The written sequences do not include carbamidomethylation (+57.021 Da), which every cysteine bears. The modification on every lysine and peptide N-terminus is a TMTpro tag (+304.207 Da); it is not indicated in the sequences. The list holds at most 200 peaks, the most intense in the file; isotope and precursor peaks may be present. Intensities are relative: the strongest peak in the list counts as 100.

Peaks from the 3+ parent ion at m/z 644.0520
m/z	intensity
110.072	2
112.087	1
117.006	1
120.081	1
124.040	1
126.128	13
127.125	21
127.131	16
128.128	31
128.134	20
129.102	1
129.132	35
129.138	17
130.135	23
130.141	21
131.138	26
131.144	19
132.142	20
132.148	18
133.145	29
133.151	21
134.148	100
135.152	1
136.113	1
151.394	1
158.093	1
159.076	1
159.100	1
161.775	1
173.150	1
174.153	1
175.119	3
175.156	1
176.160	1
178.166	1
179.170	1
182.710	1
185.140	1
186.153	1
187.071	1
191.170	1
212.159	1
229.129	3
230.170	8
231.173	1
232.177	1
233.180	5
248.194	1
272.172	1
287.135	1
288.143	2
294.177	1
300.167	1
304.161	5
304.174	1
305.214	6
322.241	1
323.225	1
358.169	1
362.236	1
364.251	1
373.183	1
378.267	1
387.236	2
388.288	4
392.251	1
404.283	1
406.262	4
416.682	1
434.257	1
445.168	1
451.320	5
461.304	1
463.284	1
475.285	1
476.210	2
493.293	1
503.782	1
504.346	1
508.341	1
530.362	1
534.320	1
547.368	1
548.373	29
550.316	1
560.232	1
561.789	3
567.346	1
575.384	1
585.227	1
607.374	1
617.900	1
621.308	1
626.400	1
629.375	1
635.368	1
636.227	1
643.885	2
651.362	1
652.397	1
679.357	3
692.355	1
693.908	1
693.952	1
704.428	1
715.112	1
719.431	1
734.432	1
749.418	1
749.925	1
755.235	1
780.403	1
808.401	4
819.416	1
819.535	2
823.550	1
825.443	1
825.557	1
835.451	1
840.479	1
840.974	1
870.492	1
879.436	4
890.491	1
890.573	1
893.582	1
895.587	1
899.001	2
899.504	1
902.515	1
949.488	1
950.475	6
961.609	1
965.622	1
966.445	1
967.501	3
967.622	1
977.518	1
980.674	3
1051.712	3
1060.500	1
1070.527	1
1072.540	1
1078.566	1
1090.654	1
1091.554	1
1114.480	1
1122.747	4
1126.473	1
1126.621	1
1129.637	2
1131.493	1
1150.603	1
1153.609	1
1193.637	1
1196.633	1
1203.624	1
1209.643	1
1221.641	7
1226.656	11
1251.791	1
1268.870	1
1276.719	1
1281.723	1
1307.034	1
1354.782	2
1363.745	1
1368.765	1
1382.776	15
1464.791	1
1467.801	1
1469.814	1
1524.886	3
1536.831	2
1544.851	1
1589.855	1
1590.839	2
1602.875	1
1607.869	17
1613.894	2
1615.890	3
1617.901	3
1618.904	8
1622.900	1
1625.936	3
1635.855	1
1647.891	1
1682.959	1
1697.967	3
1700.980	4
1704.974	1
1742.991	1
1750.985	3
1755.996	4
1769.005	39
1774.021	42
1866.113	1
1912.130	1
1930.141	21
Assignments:
reporter ion: 134.148
reporter ion: 129.132
reporter ion: 128.128
y(2): 548.373
reporter ion: 133.145
reporter ion: 131.138
reporter ion: 130.135
prec: 1930.141
reporter ion: 127.125
reporter ion: 130.141
reporter ion: 133.151
reporter ion: 128.134
reporter ion: 132.142
reporter ion: 131.144
reporter ion: 132.148
reporter ion: 129.138
reporter ion: 127.131
b(8): 1382.776
reporter ion: 126.128
tag ion: 305.214
b(7): 950.475
y(1): 451.320
b(6): 879.436
b(5): 808.401
b(1): 406.262
y(5): 1122.747
y(4): 1051.712
b(4): 679.357
y(3): 980.674
y(9): 1524.886
a(8): 1354.782
b(2): 493.293
y(8)(2+): 719.431
b(3): 550.316
y(2)-18: 530.362
internal AAK: 575.384
y(6)(2+): 626.400
a(4): 651.362
internal EAAK: 704.428
a(1): 378.267
a(5): 780.403
b(2)-18: 475.285
reporter ion: 135.152
y(6): 1251.791
Assignment: TSGEEAAKPK
P(correct): 0.99
Calculated mass: 1929.1353 Da
Mass error: -0.6 ppm
Explained intensity: 67%
Cleavages seen: 9 of 9
Protein's organism: Python bivittatus
Observed mass: 1929.134 Da
Order not fixed by the main ion series: none

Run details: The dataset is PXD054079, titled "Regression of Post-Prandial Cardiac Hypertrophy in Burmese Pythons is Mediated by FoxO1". The sample was obtained from Python bivittatus. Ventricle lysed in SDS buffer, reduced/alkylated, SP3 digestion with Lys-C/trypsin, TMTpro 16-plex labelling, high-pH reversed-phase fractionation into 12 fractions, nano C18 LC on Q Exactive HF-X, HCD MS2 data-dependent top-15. Digestion of the proteins employed trypsin. The instrument used was Q Exactive HF-X. Multiply charged fragments may be listed at their singly charged m/z, since the data were charge-deconvoluted.